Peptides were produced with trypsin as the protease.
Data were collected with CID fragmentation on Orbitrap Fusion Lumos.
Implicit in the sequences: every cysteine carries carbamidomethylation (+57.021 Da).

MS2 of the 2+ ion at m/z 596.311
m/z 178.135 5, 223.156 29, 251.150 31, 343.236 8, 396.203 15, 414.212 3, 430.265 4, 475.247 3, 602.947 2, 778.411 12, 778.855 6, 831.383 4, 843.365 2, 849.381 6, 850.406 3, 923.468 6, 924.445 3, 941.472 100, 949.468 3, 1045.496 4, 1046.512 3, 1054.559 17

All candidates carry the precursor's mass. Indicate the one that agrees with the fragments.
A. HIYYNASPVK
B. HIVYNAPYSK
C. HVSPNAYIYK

Candidate A. Matched b and y ions: 9 for A, 4 for B and 2 for C.

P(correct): 99%
Peak identities:
y(3)+: 343.236
y(4)+: 430.265
y(7)+: 778.411
y(8)+: 941.472
y(9)+: 1054.559
b(2)+: 251.150
b(3)+: 414.212
b(7)+: 849.381
b(9)+: 1045.496
y(8)-H2O+: 923.468
y(8)-NH3+: 924.445
b(3)-H2O+: 396.203
b(7)-H2O+: 831.383
a(2)+: 223.156